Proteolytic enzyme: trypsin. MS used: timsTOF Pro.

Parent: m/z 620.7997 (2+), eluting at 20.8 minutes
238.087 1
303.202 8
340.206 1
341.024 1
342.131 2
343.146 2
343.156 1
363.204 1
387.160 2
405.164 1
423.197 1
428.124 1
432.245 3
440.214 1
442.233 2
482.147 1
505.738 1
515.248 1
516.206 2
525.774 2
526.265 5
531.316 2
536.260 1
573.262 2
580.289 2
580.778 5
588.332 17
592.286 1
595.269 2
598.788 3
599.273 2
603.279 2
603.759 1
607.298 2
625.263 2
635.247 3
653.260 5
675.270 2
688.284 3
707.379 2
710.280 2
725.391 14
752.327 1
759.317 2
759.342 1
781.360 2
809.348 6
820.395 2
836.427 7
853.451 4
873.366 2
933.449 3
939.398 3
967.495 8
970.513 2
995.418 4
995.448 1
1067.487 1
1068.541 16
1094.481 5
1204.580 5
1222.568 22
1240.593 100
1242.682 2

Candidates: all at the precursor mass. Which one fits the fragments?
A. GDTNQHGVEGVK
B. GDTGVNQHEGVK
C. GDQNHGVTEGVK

A
The matched b and y ions number 16 for A, 8 for B and 7 for C.

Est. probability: 0.99
Assigned peaks:
y3: 303.202
y7(2+): 363.204
internal HGVE: 423.197
y4: 432.245
b5: 516.206
y10-18(2+): 525.774
y10-17(2+): 526.265
y5: 531.316
y6: 588.332
y11(2+): 592.286
a6: 625.263
b6-18: 635.247
b6: 653.260
y7-18: 707.379
b7: 710.280
y7: 725.391
a8: 781.360
b8: 809.348
y8-17: 836.427
y8: 853.451
y9: 967.495
b10: 995.418
y10: 1068.541
b11: 1094.481
precursor: 1240.593